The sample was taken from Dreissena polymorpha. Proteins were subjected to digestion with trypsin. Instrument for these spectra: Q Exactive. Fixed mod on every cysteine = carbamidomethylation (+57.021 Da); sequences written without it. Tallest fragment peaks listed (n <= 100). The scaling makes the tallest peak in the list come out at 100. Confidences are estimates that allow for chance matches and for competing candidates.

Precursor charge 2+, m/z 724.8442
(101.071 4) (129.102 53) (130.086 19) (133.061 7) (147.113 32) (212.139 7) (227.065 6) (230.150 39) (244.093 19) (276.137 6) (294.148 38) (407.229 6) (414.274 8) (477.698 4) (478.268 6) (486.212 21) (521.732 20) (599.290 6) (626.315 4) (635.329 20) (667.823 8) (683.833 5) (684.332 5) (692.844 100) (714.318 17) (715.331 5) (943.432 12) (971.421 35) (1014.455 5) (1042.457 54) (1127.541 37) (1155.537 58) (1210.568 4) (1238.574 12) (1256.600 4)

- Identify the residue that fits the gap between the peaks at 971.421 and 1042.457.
  The residue mass of alanine (A) is 71.037, which matches the gap of 71.036.

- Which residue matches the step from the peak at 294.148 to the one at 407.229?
  The gap is 113.081, which matches leucine or isoleucine (L/I), residue mass 113.084.

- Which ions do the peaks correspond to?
  imm Q at 101.071; y1-H2O at 129.102; y1-NH3 at 130.086; y1 at 147.113; b2-NH3 at 227.065; y2-CH4SO at 230.150; b2 at 244.093; y2-H2O at 276.137; y2 at 294.148; y3 at 407.229; y4-CH4SO at 414.274; b8-NH3++ at 477.698; y4 at 478.268; b8++ at 486.212; b9++ at 521.732; b5 at 599.290; p-CH4SO++ at 692.844; b6 at 714.318; b8 at 971.421; a9 at 1014.455; b9 at 1042.457; a10 at 1127.541; b10 at 1155.537; b11-CH4SO at 1238.574

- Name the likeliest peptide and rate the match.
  {"DQAQRDQEALM(ox)K": "99%"}

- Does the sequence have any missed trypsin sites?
  It contains 1, located after R5.

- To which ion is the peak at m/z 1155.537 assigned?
  m/z 1155.537 corresponds to b10, i.e. the first 10 residues (DQAQRDQEAL), charge 1+.

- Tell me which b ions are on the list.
  b2, b5, b6, b8, b9 and b10.

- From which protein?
  FERM domain-containing protein (DPMN_055454, A0A9D4CQT9), residues 447 to 458.